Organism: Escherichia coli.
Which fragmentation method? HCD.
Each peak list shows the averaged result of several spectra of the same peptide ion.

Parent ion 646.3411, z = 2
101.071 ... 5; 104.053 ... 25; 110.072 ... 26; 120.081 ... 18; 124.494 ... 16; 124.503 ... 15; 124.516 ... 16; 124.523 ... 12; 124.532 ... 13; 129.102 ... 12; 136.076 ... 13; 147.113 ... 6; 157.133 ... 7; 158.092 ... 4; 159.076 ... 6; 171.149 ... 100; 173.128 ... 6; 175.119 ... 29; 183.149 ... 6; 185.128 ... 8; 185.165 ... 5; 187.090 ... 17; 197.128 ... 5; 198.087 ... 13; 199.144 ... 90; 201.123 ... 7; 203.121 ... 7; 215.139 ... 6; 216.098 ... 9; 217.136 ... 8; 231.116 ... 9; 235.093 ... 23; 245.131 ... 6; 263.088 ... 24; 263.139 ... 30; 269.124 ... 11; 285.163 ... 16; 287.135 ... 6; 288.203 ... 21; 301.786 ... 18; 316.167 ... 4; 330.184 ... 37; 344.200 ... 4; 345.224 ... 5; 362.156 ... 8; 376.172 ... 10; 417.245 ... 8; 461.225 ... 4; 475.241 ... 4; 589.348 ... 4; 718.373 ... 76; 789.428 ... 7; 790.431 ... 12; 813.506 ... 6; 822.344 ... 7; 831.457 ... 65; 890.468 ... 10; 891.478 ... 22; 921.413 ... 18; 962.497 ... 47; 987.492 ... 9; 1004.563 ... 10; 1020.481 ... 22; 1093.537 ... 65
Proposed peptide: VVMMLATEELR (firm, 99%)
Modified residues: none | Explained intensity: 61% | Protein's organism: Escherichia coli | Order not fixed by the main ion series: A6-E8
What each peak is: imm M = 104.053, LA-CO internal = 157.133, y1-NH3 = 158.092, a2 = 171.149, y1 = 175.119, LA internal = 185.128, b2 = 199.144, VM-CO internal = 203.121, ML-CO internal = 217.136, VM internal = 231.116, MM-CO internal = 235.093, ML internal = 245.131, MM internal = 263.088, y2 = 288.203, MLA internal = 316.167, b3 = 330.184, VMM internal = 362.156, MML internal = 376.172, y3 = 417.245, b4 = 461.225, VMML internal = 475.241, y6 = 718.373, y7 = 831.457, y8 = 962.497, y9 = 1093.537